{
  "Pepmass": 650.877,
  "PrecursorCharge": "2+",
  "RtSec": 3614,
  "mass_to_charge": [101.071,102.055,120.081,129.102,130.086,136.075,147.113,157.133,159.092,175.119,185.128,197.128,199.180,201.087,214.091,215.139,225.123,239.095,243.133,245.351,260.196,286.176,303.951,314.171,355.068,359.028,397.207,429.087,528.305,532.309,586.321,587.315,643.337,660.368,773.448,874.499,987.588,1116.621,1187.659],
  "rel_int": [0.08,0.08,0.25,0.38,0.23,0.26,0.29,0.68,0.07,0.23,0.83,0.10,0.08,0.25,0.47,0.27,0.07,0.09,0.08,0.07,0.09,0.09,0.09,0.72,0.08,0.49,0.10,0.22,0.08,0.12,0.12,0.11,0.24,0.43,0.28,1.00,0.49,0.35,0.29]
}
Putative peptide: IAELTLQNSAIK
Match confidence: very strong, 99%
Other contenders: n/a
Monoisotopic mass: 1299.7398 Da
Bonds covered: 9 of 11
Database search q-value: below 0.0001
Protein: Spindle and centriole-associated protein 1 (Spice1, Q8C804)
Observed mass: 1299.739 Da
Stretches of unproven order: N8-A10
Annotated peaks: y8+ = 874.499, b2+ = 185.128, b3+ = 314.171, a2+ = 157.133, y9+ = 987.588, y6+ = 660.368, y1-H2O+ = 129.102, y10+ = 1116.621, y11+ = 1187.659, y1+ = 147.113, y7+ = 773.448, LT internal = 215.139, AE internal = 201.087, y6-NH3+ = 643.337, y1-NH3+ = 130.086, y5+ = 532.309, LT-H2O internal = 197.128, a3+ = 286.176, y2+ = 260.196, Imm-E = 102.055, b5+ = 528.305, EL internal = 243.133, Imm-Q = 101.071, EL-H2O internal = 225.123

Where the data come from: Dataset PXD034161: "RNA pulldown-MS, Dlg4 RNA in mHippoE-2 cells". Taxonomy: Mus musculus. Experimental condition: strain: mHippoE-2; material: hippocampal cell line lysate; extract: RNA pulldown, streptavidin-agarose, biotin elution. Digestion of the proteins employed trypsin. The mass spectrometer was Q Exactive HF.